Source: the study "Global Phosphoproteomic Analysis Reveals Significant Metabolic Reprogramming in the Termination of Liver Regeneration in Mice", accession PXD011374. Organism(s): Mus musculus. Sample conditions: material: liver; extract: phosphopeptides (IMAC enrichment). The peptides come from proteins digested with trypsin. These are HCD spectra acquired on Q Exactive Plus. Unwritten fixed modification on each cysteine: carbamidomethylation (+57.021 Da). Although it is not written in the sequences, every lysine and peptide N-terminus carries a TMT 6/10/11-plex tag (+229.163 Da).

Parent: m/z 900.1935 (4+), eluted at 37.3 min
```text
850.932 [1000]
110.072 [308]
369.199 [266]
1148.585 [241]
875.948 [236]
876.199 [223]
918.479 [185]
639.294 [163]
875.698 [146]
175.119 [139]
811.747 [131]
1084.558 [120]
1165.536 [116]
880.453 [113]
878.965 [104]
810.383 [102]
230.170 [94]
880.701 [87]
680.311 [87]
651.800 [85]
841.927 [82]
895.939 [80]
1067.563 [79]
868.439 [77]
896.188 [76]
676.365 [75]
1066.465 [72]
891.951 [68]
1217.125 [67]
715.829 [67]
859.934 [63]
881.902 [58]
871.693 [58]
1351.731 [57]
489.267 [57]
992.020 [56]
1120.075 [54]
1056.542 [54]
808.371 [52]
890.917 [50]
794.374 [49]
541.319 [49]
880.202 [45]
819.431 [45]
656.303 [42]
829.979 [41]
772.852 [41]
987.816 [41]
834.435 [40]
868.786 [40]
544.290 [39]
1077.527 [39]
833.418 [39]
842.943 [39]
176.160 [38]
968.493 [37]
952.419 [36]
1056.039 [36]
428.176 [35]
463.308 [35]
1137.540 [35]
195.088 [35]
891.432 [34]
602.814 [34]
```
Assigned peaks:
  175.12 y1
  369.20 y3
  810.38 y8
  1351.73 y11
  676.37 y11++
  834.44 y14++
  918.48 y16++
  992.02 y17++
  1056.04 y19++
  1084.56 y20++
  1120.08 y21++
  1148.59 y22++
  1217.13 y23++
  811.75 y23+++
  639.29 b3
  952.42 b6
  1066.47 b7
  1165.54 b8
  651.80 b9++
  680.31 b10++
  715.83 b11++
  772.85 b13++
  808.37 b14++
  881.90 b15++
  541.32 b3-H3PO4
  968.49 b7-H3PO4
  1067.56 b8-H3PO4
  602.81 b9-H3PO4++
  1137.54 a8
  875.70 p-H3PO4++++
  895.94 p-NH3++++
  195.09 HG internal
  428.18 PSEN internal
  110.07 H immonium
  230.17 cleaved tag
  875.95 p-H3PO4++++ isotope
  876.20 p-H3PO4++++ 2nd isotope
  896.19 p-NH3++++ isotope
  1056.54 y19++ isotope
Potential peptides:
1) S(+79.97)LEPSENVHGAGGAFPASQTPSKPASADGHR (firm)
Theoretical neutral mass: 3596.7415 Da | Precursor error: +0.9 ppm | Share of listed intensity explained: 62% | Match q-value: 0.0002 | Protein match: Proto-oncogene tyrosine-protein kinase Src (Src, P05480) | Location: 17-47 | Neutral mass: 3596.745 Da | Order taken from the database: S1-E3, P4-E6, P16-A17, S18-T20, P21-K23, P24-D28, G29-H30